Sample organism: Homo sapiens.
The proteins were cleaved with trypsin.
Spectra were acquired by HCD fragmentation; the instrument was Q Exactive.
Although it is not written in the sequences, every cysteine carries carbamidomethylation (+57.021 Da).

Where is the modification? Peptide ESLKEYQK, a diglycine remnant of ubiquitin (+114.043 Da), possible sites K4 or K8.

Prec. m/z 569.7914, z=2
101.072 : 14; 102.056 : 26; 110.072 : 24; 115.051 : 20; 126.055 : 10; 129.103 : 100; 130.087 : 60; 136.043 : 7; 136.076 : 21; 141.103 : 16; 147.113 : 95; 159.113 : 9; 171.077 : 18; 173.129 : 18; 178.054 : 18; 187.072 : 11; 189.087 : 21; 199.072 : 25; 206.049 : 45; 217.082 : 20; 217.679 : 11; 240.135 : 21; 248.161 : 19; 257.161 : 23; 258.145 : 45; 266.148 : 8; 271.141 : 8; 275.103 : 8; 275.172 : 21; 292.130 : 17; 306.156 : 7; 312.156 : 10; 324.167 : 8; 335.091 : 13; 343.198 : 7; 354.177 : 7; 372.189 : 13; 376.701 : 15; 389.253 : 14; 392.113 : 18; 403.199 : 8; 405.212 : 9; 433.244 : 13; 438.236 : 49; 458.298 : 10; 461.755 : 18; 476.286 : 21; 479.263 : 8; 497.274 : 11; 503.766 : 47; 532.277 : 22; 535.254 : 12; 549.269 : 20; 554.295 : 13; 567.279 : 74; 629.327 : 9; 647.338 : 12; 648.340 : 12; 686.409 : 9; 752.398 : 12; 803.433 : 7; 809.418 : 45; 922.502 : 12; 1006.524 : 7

Localization to K4 is in line with y1 at 147.113, y3 at 438.236 and y4 at 567.279; localization to K8 is not. K4 bears the modification, and the peptide is ESLK(gg)EYQK.

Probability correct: 99%
Interpreted peaks:
- y1, 147.113
- y2, 275.172
- y3, 438.236
- y4, 567.279
- y5, 809.418
- y5(2+), 405.212
- y6, 922.502
- y6(2+), 461.755
- b2, 217.082
- y1-H2O, 129.103
- y1-NH3, 130.087
- y2-H2O, 257.161
- y2-NH3, 258.145
- y4-H2O, 549.269
- b2-H2O, 199.072
- b3-H2O, 312.156
- b4-H2O, 554.295
- a1, 102.056
- a2, 189.087
- internal YQ, 292.130
- internal K(gg)E-H2O, 354.177
- internal K(gg)E, 372.189
- internal K(gg)EY, 535.254
- internal LK(gg)EY, 648.340
- imm. Q, 101.072
- imm. Y, 136.076